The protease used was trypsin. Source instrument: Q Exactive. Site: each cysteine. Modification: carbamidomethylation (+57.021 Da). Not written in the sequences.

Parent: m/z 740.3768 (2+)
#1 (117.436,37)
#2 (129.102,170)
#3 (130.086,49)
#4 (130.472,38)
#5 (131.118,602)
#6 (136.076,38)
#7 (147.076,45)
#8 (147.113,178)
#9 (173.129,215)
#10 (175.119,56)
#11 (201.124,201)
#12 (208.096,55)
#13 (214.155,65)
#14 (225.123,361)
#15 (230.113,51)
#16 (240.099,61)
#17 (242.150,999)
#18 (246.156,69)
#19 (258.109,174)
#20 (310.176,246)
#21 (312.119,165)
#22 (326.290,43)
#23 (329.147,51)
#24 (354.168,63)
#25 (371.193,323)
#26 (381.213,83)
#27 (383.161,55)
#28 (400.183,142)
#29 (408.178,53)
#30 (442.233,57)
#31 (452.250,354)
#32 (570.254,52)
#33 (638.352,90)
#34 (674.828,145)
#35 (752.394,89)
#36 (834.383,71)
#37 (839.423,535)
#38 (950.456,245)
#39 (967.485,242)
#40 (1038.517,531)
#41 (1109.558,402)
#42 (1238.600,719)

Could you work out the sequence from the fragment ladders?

The precursor at m/z 740.3768, charge 2+, has a neutral mass of 1478.739 Da.

With water plus a proton (19.018) as the starting point, the y ladder from the C-terminus reads:
y1 147.113: +128.095 = K
y2 310.176: +163.063 = Y
y3 381.213: +71.037 = A
y4 452.250: +71.037 = A
y6 638.352: +186.102 = possibly S + V
y7 752.394: +114.042 = N
y8 839.423: +87.029 = S
y9 967.485: +128.062 = Q
y10 1038.517: +71.032 = A
y11 1109.558: +71.041 = A
y12 1238.600: +129.042 = E
From the last y ion up to MH+: 241.15 = possibly L/I + Q

The b series goes from the N-terminus, and its starting value is a proton (1.007):
b2 242.150: +241.143 = possibly L/I + Q
b3 371.193: +129.043 = E
b4 442.233: +71.040 = A

These singly charged ions give only part of the sequence: [241.143]EAAQSN[186.102]AAYK.

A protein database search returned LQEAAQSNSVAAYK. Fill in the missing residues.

The gap of 241.143 is LQ, calculated 241.143.
The gap of 186.102 is SV, calculated 186.100.
Total: 1478.737 Da calculated, 1478.739 Da from the precursor.

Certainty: very high, 99%
Annotated peaks:
y1-H2O 129.102
y1-NH3 130.086
imm Y 136.076
y1 147.113
a2 214.155
b2-NH3 225.123
int. QE-CO 230.113
int. QE-H2O 240.099
b2 242.150
int. QE 258.109
y2 310.176
int. QEA 329.147
b3-NH3 354.168
b3 371.193
y3 381.213
int. QEAA 400.183
b4 442.233
y4 452.250
y6 638.352
y13-H2O^2 674.828
y7 752.394
y8 839.423
y9-NH3 950.456
y9 967.485
y10 1038.517
y11 1109.558
y12 1238.600